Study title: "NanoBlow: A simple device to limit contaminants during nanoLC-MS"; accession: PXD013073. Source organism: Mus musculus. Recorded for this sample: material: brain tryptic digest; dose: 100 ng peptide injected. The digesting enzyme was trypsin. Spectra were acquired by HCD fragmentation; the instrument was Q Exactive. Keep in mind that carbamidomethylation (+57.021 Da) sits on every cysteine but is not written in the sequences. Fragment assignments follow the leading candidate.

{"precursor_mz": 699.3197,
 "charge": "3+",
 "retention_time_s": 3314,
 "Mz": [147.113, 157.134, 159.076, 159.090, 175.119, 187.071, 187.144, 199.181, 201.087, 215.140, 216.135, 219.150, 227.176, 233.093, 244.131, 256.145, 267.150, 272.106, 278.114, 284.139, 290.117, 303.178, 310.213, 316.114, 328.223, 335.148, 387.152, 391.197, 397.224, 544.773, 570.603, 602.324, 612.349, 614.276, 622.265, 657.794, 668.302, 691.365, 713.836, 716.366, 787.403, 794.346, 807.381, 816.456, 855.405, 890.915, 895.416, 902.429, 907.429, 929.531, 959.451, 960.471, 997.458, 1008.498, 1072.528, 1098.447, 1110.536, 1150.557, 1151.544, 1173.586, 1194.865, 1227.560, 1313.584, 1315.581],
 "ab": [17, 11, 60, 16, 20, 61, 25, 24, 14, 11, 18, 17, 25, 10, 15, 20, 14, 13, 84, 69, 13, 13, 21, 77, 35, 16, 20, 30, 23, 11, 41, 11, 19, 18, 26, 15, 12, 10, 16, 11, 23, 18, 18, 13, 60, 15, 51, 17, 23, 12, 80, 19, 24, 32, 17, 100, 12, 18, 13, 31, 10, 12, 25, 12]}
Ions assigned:
175.12	y1
335.15	y2
622.27	y5
1098.45	y9
1313.58	y11
713.84	y12^2+
855.41	y14^2+
890.92	y15^2+
187.07	b2
316.11	b3
387.15	b4
159.08	a2
397.22	int(PWL)
612.35	int(PWLSK)
159.09	Imm-W
Rank 1: DAEAPWLSKPTYDSAECR 99%
Modified residues: only the fixed ones
Formula: C90H134N24O32S
Theoretical neutral mass: 2094.9317 Da
Matched intensity: 34%
Backbone bonds with an ion: 9 of 17
Neutral mass: 2094.937 Da
Order not fixed by the main ion series: D1-A2, P5-W6, S8-K9, P10-D13, S14-E16